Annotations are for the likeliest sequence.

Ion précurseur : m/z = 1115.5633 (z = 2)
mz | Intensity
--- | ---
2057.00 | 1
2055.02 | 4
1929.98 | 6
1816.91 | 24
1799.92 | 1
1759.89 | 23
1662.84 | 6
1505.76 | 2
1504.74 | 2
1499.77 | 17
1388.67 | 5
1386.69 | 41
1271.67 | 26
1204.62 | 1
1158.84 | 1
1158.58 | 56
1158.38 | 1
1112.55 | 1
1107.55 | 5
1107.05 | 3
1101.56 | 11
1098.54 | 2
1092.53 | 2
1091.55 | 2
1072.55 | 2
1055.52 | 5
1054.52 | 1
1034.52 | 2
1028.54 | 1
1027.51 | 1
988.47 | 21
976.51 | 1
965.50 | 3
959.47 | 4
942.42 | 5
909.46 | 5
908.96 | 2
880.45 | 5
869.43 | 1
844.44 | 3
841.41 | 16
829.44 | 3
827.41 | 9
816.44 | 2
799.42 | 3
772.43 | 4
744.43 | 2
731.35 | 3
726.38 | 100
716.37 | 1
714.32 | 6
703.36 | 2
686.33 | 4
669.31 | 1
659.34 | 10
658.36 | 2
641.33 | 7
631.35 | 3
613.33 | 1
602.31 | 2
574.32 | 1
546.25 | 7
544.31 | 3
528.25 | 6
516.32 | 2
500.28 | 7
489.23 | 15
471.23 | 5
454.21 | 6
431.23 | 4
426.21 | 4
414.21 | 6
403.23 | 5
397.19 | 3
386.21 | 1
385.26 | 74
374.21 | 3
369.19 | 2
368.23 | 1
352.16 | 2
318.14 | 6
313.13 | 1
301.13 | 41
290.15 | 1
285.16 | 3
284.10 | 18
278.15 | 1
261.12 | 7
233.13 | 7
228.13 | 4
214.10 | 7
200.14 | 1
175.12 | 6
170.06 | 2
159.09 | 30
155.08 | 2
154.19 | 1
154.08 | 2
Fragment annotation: 155.08 -> int GP; 159.09 -> imm(W); 175.12 -> y1; 200.14 -> int NL-CO; 228.13 -> int NL; 233.13 -> int PY-CO; 261.12 -> int PY; 284.10 -> b2-NH3; 285.16 -> int NLG; 301.13 -> b2; 318.14 -> int GPY; 368.23 -> y3-NH3; 374.21 -> int PYL; 385.26 -> y3; 397.19 -> b3-NH3; 414.21 -> b3; 431.23 -> int LGPY; 454.21 -> b4-NH3; 471.23 -> b4; 489.23 -> int PYLD; 500.28 -> y4; 602.31 -> int PYLDI; 659.34 -> int PYLDIG; 703.36 -> a6; 714.32 -> b6-NH3; 726.38 -> y6; 731.35 -> b6; 816.44 -> a7; 827.41 -> b7-NH3; 841.41 -> y7; 844.44 -> b7; 880.45 -> y15²⁺; 908.96 -> y16²⁺; 909.46 -> y16²⁺ isotope; 959.47 -> b8; 965.50 -> y17²⁺; 988.47 -> y8; 1055.52 -> b9-NH3; 1072.55 -> b9; 1101.56 -> y9; 1107.05 -> parent-NH3²⁺; 1107.55 -> parent-NH3²⁺ isotope; 1112.55 -> b10-NH3; 1158.58 -> y10; 1271.67 -> y11; 1386.69 -> y12; 1499.77 -> y13; 1504.74 -> b13; 1662.84 -> y14; 1759.89 -> y15; 1816.91 -> y16; 1929.98 -> y17
Call: WNLGPYLDIGLFDPEDPLR
Estimated confidence: 0.99
PTMs: none | Elemental formula: C105H152N24O30 | Calculated monoisotopic mass: 2229.1106 Da | Precursor error: +0.6 ppm | Source protein: YjbH domain-containing protein (Pden_4134, A1B9K4) | Precursor neutral mass: 2229.112 Da | Order not fixed by the main ion series: W1-N2, P14-E15, P17-L18

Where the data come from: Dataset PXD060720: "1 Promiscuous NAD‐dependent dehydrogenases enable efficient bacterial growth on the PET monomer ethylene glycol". Material from Paracoccus denitrificans SD1 was analysed. Conditions of this sample: material: cells. The protein sample was treated with trypsin for digestion. Mass spectrometer: Orbitrap Exploris 480. Fragmentation method: HCD.